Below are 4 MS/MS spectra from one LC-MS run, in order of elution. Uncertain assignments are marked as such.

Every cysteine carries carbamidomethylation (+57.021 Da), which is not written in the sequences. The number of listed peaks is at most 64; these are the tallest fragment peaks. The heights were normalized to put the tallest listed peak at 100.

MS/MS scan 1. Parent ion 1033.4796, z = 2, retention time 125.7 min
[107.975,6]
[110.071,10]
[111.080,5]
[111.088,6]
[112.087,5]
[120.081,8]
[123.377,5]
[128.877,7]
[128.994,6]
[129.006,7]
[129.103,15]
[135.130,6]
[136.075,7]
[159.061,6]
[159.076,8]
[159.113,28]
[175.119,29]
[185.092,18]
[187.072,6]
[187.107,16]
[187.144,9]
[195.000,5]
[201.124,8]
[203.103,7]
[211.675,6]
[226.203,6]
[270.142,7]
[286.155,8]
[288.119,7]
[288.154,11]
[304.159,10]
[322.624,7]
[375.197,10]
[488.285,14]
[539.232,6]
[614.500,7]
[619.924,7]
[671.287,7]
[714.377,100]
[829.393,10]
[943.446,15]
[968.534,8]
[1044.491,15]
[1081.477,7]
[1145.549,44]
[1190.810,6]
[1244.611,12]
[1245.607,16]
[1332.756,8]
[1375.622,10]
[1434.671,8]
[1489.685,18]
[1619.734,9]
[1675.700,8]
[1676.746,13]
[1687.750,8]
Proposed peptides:
1. SVTTGEGGMVTTNDPELAER with an M+2 precursor | high
PTMs: none
Fragment matches: immonium R-NH3 = 112.087, internal TG = 159.076, a2+ = 159.113, y1+ = 175.119, internal TT-H2O = 185.092, internal GE = 187.072, b2+ = 187.107, internal VT = 201.124, internal TT = 203.103, b3-H2O+ = 270.142, y2-H2O+ = 286.155, internal TGE = 288.119, b3+ = 288.154, y2+ = 304.159, y3+ = 375.197, y4+ = 488.285, y6+ = 714.377, y7+ = 829.393, y8+ = 943.446, y9+ = 1044.491, y10+ = 1145.549, y11+ = 1244.611, y11+ iso1 = 1245.607, y14+ = 1489.685

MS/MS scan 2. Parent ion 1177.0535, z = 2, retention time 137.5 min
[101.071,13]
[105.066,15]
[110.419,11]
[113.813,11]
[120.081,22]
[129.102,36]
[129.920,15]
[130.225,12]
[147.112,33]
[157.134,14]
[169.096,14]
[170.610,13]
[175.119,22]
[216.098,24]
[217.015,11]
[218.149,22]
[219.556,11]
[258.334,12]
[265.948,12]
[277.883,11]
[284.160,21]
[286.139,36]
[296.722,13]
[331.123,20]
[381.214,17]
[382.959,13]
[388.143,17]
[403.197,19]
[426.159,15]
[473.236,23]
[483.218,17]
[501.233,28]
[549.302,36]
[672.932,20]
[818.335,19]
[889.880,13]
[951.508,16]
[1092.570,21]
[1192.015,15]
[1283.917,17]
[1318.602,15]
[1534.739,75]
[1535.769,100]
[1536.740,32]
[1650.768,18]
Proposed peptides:
1. SQDGLMADPNSERPGFTPAYAK with an M+1 precursor | medium
2. SQDGLMADPN[Deamidated]SERPGFTPAYAK | very low
Either deamidation, or the instrument picked a heavier isotope.
Fragment matches (best match): immonium Q = 101.071, immonium F = 120.081, y1-H2O+ = 129.102, y1+ = 147.112, b2+ = 216.098, y2+ = 218.149, internal DGL = 286.139, b3+ = 331.123, y3+ = 381.214, b4+ = 388.143, internal PGFT = 403.197, a5+ = 473.236, b5-H2O+ = 483.218, b5+ = 501.233, y5+ = 549.302, b8+ = 818.335, y9+ = 951.508, y14+ = 1534.739

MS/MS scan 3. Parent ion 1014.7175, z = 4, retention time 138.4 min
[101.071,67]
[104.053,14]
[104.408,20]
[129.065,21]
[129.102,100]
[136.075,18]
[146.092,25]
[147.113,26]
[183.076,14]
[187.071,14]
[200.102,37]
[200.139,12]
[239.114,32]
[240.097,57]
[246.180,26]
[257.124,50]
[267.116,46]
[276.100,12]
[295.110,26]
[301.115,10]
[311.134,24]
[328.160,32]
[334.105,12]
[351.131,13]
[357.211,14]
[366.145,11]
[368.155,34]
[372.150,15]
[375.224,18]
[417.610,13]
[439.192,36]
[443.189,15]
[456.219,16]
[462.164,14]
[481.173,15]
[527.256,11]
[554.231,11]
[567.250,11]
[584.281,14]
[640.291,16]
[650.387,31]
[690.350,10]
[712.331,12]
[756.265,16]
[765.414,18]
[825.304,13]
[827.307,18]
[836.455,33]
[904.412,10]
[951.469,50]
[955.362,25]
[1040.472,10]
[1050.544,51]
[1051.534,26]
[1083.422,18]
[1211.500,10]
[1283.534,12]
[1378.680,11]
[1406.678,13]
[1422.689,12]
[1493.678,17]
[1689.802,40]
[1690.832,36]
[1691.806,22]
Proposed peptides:
1. MYADM[Oxidation]QAQQQAQQQQAADN[Deamidated]AKPVDDNVVDADFKEVK with an M+1 precursor | very low
2. MYADM[Oxidation]QAQQQAQQQQAADNAKPVDDNVVDADFKEVK with an M+2 precursor | very low
3. MYADM[Oxidation]QAQQQAQ[Deamidated]QQQAADNAKPVDDNVVDADFKEVK with an M+1 precursor | very low
4. MYADM[Oxidation]QAQQQAQQ[Deamidated]QQAADNAKPVDDNVVDADFKEVK with an M+1 precursor | very low
Either deamidation, or the instrument picked a heavier isotope.
Fragment matches (best match): immonium Q = 101.071, immonium M = 104.053, y1-H2O+ = 129.102, immonium Y = 136.075, y1+ = 147.113, y2+ = 246.180, a2+ = 267.116, b2+ = 295.110, internal QAQ = 328.160, internal ADM[Oxidation] = 334.105, y3-H2O+ = 357.211, b3+ = 366.145, y3+ = 375.224, internal QAQQ = 456.219, internal ADM[Oxidation]Q = 462.164, b4+ = 481.173, internal PVDDNV = 640.291, y5+ = 650.387, b6+ = 756.265, y6+ = 765.414, b7+ = 827.307, y7+ = 836.455, y8+ = 951.469, b8+ = 955.362, y9+ = 1050.544, b9+ = 1083.422, y12+ = 1378.680, y26++ = 1422.689

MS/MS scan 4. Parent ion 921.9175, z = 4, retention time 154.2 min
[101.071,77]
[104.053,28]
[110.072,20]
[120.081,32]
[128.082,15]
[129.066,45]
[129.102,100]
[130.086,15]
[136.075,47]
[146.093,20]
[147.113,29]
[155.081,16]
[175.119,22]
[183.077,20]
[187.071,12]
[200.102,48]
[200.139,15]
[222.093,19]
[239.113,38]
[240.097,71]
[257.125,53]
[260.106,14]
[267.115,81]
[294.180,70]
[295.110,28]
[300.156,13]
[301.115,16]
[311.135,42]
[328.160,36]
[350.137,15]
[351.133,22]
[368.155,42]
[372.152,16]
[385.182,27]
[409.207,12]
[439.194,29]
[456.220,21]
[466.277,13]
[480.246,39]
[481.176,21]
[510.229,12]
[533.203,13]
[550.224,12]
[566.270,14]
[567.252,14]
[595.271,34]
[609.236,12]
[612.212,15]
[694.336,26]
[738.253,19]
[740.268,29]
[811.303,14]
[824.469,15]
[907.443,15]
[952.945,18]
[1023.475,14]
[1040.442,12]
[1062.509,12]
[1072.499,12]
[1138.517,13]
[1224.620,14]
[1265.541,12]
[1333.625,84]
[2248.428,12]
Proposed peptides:
1. MYADMQAQQQAQQQQAADN[Deamidated]AKPVDDNVVDADFK with an M+2 precursor | medium
Fragment matches: immonium Q = 101.071, immonium M = 104.053, immonium F = 120.081, y1-H2O+ = 129.102, y1-NH3+ = 130.086, immonium Y = 136.075, y1+ = 147.113, a2+ = 267.115, y2+ = 294.180, b2+ = 295.110, internal QAQ = 328.160, internal YAD = 350.137, internal QQQ = 385.182, y3+ = 409.207, internal QAQQ = 456.220, y4+ = 480.246, b4+ = 481.176, y5+ = 595.271, b5+ = 612.212, y6+ = 694.336, b6+ = 740.268, b7+ = 811.303, y8+ = 907.443, y18++ = 952.945, y20-NH3++ = 1072.499, y12+ = 1333.625

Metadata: Sample species: Bordetella bronchiseptica. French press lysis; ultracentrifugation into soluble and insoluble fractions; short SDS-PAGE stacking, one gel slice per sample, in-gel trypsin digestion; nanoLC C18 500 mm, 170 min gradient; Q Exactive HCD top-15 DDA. The sample: material: cells; medium: Stainer-Scholte medium. Proteolytic enzyme: trypsin. Measured on Q Exactive.